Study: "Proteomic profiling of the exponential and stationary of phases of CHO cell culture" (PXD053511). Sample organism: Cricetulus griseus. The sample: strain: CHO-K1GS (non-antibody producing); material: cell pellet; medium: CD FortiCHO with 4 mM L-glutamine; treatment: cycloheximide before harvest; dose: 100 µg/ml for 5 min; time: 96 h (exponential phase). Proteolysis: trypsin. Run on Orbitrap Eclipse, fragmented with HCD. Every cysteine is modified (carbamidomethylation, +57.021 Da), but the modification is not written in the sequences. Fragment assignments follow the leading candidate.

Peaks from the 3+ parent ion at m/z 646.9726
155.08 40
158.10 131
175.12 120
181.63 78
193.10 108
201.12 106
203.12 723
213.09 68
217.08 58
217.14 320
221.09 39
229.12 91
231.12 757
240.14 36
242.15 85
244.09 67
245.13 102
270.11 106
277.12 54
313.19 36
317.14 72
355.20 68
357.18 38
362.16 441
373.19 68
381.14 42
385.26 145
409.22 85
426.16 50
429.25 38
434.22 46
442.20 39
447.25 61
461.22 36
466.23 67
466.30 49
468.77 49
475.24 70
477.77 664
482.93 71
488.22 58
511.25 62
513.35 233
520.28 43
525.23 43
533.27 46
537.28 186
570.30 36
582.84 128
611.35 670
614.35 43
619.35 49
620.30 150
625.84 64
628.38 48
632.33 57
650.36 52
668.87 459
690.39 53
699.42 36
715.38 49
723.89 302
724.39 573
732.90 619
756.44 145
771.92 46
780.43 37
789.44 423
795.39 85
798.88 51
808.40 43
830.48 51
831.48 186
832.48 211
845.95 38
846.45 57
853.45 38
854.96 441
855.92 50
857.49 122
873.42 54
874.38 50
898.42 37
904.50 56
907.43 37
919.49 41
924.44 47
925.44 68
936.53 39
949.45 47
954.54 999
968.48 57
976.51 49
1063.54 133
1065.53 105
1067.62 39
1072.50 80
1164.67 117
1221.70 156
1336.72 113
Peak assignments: 217.08 = b2, 520.28 = y4, 533.27 = y9(2+), 619.35 = y5, 690.39 = y6, 853.45 = y7, 874.38 = b8, 968.48 = y8, 1065.53 = y9
Putative peptide: TDEEGKDVPDYAVLEMK 90%
Modifications: none | Theoretical neutral mass: 1937.8928 Da | Error: +1.6 ppm